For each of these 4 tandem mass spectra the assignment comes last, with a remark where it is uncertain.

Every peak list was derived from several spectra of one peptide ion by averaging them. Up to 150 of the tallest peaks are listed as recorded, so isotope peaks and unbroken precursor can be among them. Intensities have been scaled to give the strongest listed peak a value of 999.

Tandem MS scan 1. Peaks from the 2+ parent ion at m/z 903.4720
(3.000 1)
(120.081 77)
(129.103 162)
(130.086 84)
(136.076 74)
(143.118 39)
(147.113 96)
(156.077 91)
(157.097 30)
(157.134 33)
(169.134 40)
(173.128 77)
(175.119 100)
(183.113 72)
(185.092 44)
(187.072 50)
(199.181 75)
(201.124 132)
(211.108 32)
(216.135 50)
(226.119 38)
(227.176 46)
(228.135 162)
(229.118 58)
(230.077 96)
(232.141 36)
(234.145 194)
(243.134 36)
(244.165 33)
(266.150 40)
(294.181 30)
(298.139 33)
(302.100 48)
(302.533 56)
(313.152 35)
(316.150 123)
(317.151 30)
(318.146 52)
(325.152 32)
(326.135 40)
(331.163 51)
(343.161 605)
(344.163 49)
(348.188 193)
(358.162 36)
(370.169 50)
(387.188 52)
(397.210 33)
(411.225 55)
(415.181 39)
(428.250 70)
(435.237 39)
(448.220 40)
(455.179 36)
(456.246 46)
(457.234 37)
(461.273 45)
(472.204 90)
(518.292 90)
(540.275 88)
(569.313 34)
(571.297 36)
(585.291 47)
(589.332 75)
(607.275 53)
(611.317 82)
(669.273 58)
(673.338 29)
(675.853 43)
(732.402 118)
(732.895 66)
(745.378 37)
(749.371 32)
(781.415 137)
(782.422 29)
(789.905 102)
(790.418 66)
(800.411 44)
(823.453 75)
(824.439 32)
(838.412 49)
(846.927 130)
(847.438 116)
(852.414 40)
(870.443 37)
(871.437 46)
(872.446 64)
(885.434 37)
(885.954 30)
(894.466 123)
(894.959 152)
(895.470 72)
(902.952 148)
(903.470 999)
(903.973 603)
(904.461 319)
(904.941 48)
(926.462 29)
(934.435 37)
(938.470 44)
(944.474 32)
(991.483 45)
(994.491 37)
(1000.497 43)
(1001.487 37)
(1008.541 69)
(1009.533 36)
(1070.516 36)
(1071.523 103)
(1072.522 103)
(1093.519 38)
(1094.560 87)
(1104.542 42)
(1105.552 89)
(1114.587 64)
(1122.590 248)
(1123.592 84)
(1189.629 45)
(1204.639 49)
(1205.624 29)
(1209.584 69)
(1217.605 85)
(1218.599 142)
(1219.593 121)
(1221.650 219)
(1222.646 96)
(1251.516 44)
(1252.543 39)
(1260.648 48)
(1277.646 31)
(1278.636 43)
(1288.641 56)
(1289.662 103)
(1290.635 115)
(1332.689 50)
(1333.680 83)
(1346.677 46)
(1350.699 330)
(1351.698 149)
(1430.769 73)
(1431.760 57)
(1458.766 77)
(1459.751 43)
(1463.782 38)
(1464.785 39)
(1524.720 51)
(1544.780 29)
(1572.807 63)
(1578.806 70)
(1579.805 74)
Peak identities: 147.113 is y1+; 234.145 is y2+; 348.188 is y3+; 461.273 is y4+; 518.292 is y5+; 589.332 is y6+; 1350.699 is y13+; 675.853 is y13++; 1463.782 is y14+; 732.402 is y14++; 1578.806 is y15+; 789.905 is y15++; 846.927 is y16++; 228.135 is b2+; 343.161 is b3+; 456.246 is b4+; 607.275 is b5+; 934.435 is b8+; 1104.542 is b10+; 1217.605 is b11+; 1288.641 is b12+; 1458.766 is b14+; 1572.807 is b15+; 129.103 is y1-H2O+; 130.086 is y1-NH3+; 216.135 is y2-H2O+; 331.163 is y3-NH3+; 428.250 is y9-NH3++; 1332.689 is y13-H2O+; 1333.680 is y13-NH3+; 838.412 is y16-NH3++; 211.108 is b2-NH3+; 325.152 is b3-H2O+; 326.135 is b3-NH3+; 1189.629 is a11+; 1260.648 is a12+; 1430.769 is a14+; 894.466 is parent-H2O++; 894.959 is parent-NH3++; 903.470 is parent++; 201.124 is internal-DI-CO; 229.118 is internal-DI; 230.077 is internal-ND; 344.163 is b3+ isotope; 732.895 is y14++ isotope; 790.418 is y15++ isotope; 847.438 is y16++ isotope; 895.470 is parent-NH3++ isotope; 903.973 is parent++ isotope; 904.461 is parent++ 2nd isotope; 1351.698 is y13+ isotope; 1431.760 is a14+ isotope; 1459.751 is b14+ isotope; 1464.785 is y14+ isotope; 1579.805 is y15+ isotope
Hits:
#1 INDIEVNNLGIAGINSK + a sodium ion in place of a proton (+21.982 Da) (site open) (confidence 99%)

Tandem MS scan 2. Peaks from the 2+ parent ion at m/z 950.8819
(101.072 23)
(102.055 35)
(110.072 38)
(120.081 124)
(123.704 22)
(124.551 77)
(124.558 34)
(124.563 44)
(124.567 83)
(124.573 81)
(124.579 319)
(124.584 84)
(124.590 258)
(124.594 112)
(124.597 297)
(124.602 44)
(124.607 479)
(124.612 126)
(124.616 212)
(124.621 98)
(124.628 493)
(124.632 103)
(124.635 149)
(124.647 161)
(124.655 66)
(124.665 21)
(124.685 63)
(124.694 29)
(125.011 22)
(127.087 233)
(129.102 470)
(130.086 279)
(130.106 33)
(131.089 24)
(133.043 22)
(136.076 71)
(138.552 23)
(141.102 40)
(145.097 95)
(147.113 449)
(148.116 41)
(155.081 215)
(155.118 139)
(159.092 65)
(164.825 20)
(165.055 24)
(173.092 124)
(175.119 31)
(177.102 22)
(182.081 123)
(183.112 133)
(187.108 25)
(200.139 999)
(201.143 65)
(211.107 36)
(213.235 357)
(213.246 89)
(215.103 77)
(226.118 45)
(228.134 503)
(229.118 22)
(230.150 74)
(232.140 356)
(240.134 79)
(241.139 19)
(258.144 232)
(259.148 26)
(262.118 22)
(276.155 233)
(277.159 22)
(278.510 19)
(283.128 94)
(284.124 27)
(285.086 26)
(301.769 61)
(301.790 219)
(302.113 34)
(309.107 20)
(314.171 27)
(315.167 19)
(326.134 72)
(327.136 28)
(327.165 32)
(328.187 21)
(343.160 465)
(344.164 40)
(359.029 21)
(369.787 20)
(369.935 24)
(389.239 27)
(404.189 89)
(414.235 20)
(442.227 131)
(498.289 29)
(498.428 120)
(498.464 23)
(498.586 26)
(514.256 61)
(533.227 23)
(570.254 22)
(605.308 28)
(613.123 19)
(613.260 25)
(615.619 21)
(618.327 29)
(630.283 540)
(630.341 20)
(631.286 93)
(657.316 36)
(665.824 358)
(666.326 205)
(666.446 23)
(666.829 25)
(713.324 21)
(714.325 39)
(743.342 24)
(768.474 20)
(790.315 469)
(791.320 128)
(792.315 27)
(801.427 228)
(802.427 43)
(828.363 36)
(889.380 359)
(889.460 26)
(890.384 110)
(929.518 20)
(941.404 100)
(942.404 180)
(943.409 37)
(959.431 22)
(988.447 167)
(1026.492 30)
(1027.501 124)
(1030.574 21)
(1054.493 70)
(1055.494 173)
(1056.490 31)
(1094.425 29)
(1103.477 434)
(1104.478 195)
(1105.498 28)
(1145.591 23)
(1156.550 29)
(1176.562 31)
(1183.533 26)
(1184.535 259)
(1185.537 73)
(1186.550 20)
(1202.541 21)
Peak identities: 175.119 is y1+; 232.140 is y2+; 404.189 is y4+; 533.227 is y5+; 630.283 is y6+; 790.315 is y7+; 889.380 is y8+; 988.447 is y9+; 1103.477 is y10+; 613.260 is y6-NH3+; 226.118 is b3-H2O+; 1094.425 is b11-NH3+; 129.102 is a2+; 284.124 is internal-PEG; 314.171 is internal-DVV; 328.187 is internal-IDV; 343.160 is internal-NID; 442.227 is internal-NIDV; 102.055 is immonium E; 133.043 is immonium C(cam); 130.106 is a2+ isotope; 344.164 is internal-NID isotope; 631.286 is y6+ isotope; 791.320 is y7+ isotope; 792.315 is y7+ 2nd isotope; 890.384 is y8+ isotope; 1104.478 is y10+ isotope; 1105.498 is y10+ 2nd isotope
Hits:
#1 GVSGS[Phospho]CNIDVVC[Carbamidomethyl]PEGDGR (confidence 70%)
#2 GVS[Phospho]GSCNIDVVC[Carbamidomethyl]PEGDGR (confidence 25%)
The peaks do not settle the modification site.

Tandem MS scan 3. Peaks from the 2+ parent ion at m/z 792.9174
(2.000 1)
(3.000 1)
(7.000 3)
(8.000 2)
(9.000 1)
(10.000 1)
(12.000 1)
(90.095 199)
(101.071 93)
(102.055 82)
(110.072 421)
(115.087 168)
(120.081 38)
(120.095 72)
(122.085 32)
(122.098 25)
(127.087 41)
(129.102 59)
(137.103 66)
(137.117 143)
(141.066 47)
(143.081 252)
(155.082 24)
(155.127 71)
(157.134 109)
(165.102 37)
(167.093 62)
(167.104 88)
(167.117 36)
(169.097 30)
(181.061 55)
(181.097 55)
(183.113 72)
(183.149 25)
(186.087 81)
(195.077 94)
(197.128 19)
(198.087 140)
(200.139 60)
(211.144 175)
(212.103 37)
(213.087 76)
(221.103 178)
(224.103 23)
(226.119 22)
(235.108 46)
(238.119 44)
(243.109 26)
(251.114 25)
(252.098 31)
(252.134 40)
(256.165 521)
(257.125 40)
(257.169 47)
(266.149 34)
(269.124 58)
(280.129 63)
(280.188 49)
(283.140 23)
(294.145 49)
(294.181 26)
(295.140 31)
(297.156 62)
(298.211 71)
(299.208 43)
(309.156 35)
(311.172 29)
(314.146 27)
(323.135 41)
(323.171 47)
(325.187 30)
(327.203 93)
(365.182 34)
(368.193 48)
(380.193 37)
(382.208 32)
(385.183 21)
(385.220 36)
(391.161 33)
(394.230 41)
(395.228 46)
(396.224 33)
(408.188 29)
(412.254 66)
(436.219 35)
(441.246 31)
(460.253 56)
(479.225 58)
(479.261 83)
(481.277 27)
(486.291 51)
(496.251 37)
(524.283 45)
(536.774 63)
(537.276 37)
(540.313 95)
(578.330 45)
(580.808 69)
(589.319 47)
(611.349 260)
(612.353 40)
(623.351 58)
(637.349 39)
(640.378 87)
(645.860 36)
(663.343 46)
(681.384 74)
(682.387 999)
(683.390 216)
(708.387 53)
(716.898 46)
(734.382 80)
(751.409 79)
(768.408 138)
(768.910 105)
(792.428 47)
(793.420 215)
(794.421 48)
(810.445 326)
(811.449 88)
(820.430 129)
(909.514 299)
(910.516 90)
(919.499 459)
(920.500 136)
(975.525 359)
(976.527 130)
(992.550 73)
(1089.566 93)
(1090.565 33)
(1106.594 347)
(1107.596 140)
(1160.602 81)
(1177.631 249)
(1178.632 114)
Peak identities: 143.081 is b2+; 256.165 is b3+; 327.203 is b4+; 441.246 is b5+; 115.087 is a2+; 299.208 is a4+; 101.071 is immonium Q; 257.169 is b3+ isotope
Hits:
#1 AALANM[Carbamidomethyl]VQAAQNLR[Carbamidomethyl] (confidence 90%)
Species: Escherichia coli

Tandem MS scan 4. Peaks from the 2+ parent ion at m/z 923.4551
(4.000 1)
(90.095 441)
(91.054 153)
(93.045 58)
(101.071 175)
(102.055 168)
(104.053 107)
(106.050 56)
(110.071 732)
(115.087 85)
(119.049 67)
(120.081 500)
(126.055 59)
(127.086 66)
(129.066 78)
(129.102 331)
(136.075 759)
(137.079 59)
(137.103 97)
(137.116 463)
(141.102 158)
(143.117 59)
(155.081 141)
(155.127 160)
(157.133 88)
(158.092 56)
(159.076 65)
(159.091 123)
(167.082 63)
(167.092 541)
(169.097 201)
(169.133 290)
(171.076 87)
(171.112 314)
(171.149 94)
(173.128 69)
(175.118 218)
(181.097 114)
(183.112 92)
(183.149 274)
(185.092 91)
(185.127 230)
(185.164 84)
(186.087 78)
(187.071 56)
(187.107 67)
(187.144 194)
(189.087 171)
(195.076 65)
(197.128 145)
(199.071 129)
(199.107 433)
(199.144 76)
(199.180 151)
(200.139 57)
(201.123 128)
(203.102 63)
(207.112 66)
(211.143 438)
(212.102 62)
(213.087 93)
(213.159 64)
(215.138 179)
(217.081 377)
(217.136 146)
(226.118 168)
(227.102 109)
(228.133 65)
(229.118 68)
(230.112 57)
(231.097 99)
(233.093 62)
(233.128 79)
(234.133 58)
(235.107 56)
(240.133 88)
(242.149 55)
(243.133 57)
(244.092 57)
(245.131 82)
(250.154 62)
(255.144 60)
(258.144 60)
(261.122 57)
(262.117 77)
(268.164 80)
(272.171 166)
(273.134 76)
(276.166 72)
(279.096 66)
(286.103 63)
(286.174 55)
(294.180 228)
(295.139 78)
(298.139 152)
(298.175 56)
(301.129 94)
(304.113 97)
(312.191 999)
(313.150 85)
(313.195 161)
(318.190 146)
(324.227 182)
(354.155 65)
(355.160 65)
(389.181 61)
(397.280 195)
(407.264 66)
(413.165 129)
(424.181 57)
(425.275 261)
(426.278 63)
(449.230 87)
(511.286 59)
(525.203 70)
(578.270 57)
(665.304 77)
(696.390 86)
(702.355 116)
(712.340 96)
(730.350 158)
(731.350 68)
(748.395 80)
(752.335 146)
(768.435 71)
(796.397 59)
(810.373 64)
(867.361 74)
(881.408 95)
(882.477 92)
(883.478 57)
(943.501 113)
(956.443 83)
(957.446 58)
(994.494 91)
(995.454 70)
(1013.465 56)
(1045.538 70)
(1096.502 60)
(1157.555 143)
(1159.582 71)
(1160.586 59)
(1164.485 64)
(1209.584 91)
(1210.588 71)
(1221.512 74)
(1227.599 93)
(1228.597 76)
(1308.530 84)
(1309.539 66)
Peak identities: 155.127 is y1+; 318.190 is y2+; 449.230 is y3+; 578.270 is y4+; 665.304 is y5+; 752.335 is y6+; 867.361 is y7+; 1164.485 is y10+; 1221.512 is y11+; 199.107 is b2+; 312.191 is b3+; 425.275 is b4+; 137.116 is y1-H2O+; 181.097 is b2-H2O+; 294.180 is b3-H2O+; 407.264 is b4-H2O+; 171.112 is a2+; 397.280 is a4+; 226.118 is internal-GPA; 240.133 is internal-ISG-H2O; 258.144 is internal-ISG; 286.103 is internal-SSE-H2O; 298.139 is internal-PAE; 304.113 is internal-SSE; 313.150 is internal-SGPA; 324.227 is internal-PLI; 355.160 is internal-GPAE; 413.165 is internal-PAED; 102.055 is immonium E; 104.053 is immonium M; 136.075 is immonium Y; 137.079 is immonium Y isotope; 313.195 is b3+ isotope; 426.278 is b4+ isotope
Hits:
#1 TPLIISGPAEDSSEMYK[Label:13C(6)15N(2)] (confidence 99%)
Species: Escherichia coli

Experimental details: Origin (species): Escherichia coli. Fragment ions were generated by HCD.